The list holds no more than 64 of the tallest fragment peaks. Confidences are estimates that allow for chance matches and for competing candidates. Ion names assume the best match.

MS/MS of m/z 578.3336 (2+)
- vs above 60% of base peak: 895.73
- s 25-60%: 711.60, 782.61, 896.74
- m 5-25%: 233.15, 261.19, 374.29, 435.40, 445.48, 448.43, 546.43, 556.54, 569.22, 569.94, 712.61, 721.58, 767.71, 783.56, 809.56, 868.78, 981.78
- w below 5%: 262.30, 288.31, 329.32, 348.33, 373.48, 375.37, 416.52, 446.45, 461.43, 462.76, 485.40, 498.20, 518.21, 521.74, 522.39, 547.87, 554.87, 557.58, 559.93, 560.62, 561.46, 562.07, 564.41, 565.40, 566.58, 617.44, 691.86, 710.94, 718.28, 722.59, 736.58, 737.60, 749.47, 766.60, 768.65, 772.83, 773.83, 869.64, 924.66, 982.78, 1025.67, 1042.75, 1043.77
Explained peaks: b2 (261.19) | y2 (288.31) | b3 (374.29) | b3 M+1 (375.37) | y3 (435.40) | b4 (445.48) | b4 M+1 (446.45) | y7^2 (448.43) | b5-H2O (556.54) | p-H2O^2 (569.22) | y5 (711.60) | y5 M+1 (712.61) | b6 (721.58) | b6 M+1 (722.59) | y6 (782.61) | y6 M+1 (783.56) | b7 (868.78) | b7 M+1 (869.64) | y7 (895.73) | y7 M+1 (896.74) | b8 (981.78) | b8 M+1 (982.78) | y8-NH3 (1025.67) | y8 (1042.75) | y8 M+1 (1043.77)
Candidate: LFLAEFFLR 99%
PTMs: none; Molecular formula: C59H86N12O12; Calculated monoisotopic mass: 1154.6488 Da; Bond coverage: 7 of 8; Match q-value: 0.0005; Protein match: etheroleic acid synthase (CYP74J1, D8T6U4); Protein positions: 480-488; Organism: Selaginella moellendorffii; Precursor neutral mass: 1154.653 Da; Order taken from the database: E5-F6

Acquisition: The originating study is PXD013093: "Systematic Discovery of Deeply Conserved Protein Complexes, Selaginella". Taxonomy: Selaginella moellendorffii. The sample: run type: fraction series; material: green tissue; extract: native protein extract, size exclusion chromatography; fraction: SEC fraction 23. Protein cleavage by trypsin. Source instrument: Orbitrap Fusion Lumos. The fragment scans are low resolution (about ±0.5 m/z).